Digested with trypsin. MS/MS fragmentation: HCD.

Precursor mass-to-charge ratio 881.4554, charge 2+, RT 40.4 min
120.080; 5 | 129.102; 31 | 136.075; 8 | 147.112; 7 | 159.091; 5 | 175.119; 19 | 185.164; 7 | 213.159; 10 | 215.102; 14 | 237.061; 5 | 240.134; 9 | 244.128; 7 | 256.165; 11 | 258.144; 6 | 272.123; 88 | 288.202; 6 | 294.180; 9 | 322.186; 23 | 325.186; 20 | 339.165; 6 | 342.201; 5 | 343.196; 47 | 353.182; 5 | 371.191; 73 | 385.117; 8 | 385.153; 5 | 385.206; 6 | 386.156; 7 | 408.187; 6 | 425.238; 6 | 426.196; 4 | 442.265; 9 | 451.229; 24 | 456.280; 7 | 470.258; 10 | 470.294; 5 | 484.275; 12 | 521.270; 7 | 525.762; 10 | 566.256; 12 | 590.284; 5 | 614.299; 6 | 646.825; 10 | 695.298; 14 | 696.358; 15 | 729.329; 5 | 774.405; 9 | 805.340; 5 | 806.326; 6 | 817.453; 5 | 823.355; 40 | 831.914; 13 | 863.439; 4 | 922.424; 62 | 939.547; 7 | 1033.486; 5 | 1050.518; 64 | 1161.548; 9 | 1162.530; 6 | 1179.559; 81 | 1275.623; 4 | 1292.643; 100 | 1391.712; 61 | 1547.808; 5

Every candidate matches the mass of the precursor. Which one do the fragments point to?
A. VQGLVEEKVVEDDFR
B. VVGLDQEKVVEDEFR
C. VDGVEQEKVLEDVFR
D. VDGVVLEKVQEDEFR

Chosen: D (VDGVVLEKVQEDEFR). For the b and y ions, the match counts are 3 for A, 8 for B, 10 for C and 23 for D.

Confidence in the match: 0.99
Ions assigned: 175.12 [y1]; 322.19 [y2]; 451.23 [y3]; 566.26 [y4]; 695.30 [y5]; 823.36 [y6]; 922.42 [y7]; 1050.52 [y8]; 525.76 [y8 2+]; 1179.56 [y9]; 590.28 [y9 2+]; 1292.64 [y10]; 646.83 [y10 2+]; 1391.71 [y11]; 696.36 [y11 2+]; 1547.81 [y13]; 774.41 [y13 2+]; 831.91 [y14 2+]; 215.10 [b2]; 272.12 [b3]; 371.19 [b4]; 470.26 [b5]; 939.55 [b9]; 805.34 [y6-H2O]; 806.33 [y6-NH3]; 1033.49 [y8-NH3]; 1161.55 [y9-H2O]; 1162.53 [y9-NH3]; 1275.62 [y10-NH3]; 353.18 [b4-H2O]; 244.13 [a3]; 343.20 [a4]; 442.27 [a5]; 185.16 [internal-VL-CO]; 213.16 [internal-VL]; 240.13 [internal-EK-H2O]; 256.17 [internal-GVV]; 258.14 [internal-EK]; 342.20 [internal-VLE]; 470.29 [internal-VLEK]; 120.08 [imm F]